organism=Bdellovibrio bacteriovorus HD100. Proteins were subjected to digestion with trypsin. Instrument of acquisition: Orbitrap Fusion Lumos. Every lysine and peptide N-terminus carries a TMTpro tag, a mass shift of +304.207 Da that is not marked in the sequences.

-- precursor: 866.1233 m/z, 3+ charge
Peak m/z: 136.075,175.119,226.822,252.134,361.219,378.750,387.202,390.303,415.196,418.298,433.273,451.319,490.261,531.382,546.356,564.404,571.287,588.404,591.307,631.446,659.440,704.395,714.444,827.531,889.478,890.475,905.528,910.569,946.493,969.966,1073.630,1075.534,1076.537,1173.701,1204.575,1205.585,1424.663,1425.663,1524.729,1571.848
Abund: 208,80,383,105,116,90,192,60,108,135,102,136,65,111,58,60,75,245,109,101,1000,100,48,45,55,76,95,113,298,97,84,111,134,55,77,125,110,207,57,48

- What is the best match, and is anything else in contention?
  LIGAPPGYVGYEEGGQLTESVR
Certainty: 99%

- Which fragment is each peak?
  136.075 immonium Y, 175.119 y1, 252.134 internal PPG, 361.219 y3, 390.303 a1, 415.196 internal PPGY, 418.298 b1, 490.261 y4, 531.382 b2, 571.287 internal PPGYVG, 588.404 b3, 591.307 y5, 631.446 a4, 659.440 b4, 704.395 y6, 889.478 y8, 910.569 b7, 946.493 y9, 1073.630 b8, 1075.534 y10, 1076.537 y10 13C, 1204.575 y11, 1424.663 y13

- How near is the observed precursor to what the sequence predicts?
  Compared with the calculated m/z (866.1241), the error amounts to -0.9 ppm.

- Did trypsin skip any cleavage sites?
  None present.